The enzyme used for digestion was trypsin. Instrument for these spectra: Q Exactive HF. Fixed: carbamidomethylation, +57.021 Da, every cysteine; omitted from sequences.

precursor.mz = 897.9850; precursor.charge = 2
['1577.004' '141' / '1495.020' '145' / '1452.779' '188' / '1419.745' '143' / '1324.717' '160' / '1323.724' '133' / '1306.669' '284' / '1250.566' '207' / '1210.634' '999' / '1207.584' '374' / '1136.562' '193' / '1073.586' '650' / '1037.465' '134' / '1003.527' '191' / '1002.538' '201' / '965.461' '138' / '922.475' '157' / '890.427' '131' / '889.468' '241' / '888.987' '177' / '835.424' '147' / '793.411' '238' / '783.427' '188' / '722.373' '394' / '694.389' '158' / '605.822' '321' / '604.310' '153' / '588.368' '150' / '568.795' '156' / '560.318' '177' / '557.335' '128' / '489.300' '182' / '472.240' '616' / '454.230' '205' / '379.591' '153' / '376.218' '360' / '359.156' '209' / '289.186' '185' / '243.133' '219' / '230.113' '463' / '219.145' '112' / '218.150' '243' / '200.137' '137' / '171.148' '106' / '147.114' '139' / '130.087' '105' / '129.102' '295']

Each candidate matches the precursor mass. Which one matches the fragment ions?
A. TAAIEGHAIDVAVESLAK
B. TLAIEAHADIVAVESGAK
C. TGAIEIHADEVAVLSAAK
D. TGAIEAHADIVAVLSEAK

C, namely TGAIEIHADEVAVLSAAK.

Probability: 0.99
Peaks accounted for:
y(1)-H2O 129.102
y(1)-NH3 130.087
y(1) 147.114
y(2)-H2O 200.137
y(2) 218.150
b(3) 230.113
IE internal 243.133
y(3) 289.186
y(4) 376.218
b(5)-H2O 454.230
b(5) 472.240
y(5) 489.300
y(6) 588.368
b(12) 2+ 604.310
y(12) 2+ 605.822
a(7) 694.389
b(7) 722.373
y(15) 2+ 783.427
b(8) 793.411
p-H2O 2+ 888.987
p-NH3 2+ 889.468
b(9)-H2O 890.427
y(10) 1002.538
y(11) 1073.586
b(11) 1136.562
b(12) 1207.584
y(12) 1210.634
b(13) 1306.669
y(13) 1323.724
y(13) iso1 1324.717
b(14) 1419.745
y(14) 1452.779